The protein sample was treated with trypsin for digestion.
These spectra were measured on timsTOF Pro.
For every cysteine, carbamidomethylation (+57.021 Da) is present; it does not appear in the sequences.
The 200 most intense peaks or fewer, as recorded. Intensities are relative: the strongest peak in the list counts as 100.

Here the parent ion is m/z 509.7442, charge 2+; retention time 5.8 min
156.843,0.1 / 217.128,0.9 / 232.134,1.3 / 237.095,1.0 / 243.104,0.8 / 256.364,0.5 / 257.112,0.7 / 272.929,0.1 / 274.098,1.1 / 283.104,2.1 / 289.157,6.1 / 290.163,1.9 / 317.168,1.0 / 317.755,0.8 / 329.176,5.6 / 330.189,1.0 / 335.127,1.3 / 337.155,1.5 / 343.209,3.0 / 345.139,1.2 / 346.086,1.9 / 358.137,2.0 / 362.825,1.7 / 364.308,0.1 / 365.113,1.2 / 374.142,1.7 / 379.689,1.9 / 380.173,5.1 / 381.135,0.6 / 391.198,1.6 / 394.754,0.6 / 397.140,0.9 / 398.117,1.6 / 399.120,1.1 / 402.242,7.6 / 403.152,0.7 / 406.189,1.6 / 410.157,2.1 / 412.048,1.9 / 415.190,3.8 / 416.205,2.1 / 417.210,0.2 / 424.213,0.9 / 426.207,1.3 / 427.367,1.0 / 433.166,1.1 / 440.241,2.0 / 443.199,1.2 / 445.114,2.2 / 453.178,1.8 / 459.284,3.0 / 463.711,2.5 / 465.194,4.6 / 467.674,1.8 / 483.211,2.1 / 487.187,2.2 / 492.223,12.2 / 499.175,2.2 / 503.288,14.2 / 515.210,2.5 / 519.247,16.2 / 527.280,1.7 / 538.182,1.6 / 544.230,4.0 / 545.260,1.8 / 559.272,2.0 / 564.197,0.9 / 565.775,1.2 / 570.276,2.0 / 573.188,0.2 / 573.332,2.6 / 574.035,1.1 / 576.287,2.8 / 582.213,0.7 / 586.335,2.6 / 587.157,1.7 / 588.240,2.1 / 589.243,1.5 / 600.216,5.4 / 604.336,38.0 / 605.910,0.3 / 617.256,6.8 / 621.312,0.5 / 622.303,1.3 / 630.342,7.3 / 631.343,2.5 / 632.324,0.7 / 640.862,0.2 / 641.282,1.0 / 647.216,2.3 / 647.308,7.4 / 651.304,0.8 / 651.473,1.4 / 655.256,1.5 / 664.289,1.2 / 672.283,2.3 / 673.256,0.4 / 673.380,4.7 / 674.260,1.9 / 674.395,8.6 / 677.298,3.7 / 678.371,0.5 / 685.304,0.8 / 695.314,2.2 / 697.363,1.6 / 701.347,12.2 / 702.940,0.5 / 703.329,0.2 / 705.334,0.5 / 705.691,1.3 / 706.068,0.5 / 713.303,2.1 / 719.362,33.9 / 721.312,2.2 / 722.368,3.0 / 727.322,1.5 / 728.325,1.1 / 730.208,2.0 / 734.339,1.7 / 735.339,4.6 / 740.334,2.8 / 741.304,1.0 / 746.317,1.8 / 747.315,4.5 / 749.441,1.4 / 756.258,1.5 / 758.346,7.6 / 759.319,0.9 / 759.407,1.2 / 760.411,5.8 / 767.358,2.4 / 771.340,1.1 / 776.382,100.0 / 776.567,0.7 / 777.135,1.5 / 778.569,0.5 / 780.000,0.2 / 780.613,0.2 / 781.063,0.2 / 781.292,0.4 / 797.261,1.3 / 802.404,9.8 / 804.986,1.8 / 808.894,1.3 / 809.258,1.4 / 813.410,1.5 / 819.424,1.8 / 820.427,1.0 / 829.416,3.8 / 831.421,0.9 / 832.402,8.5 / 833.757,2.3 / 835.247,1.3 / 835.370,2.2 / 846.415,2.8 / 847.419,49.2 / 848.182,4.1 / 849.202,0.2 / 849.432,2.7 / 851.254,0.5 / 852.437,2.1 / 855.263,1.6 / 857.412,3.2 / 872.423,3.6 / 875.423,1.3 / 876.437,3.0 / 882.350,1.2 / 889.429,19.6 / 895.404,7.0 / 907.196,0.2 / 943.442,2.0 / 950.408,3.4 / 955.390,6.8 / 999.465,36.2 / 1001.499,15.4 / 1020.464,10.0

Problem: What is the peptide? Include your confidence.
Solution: GNAGDTTLGGR (prob. 99%)

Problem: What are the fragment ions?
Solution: [(243.104, "b3"), (283.104, "b4-NH3"), (289.157, "y3"), (290.163, "y3 13C"), (329.176, "int(TLGG)"), (345.139, "int(AGDT)"), (379.689, "y8-H2O 2+"), (397.140, "b5-H2O"), (402.242, "y4"), (424.213, "y9 2+"), (499.175, "b6-NH3"), (503.288, "y5"), (600.216, "b7-NH3"), (604.336, "y6"), (701.347, "y7-H2O"), (713.303, "b8-NH3"), (719.362, "y7"), (776.382, "y8"), (829.416, "y9-H2O"), (847.419, "y9"), (943.442, "y10-H2O")]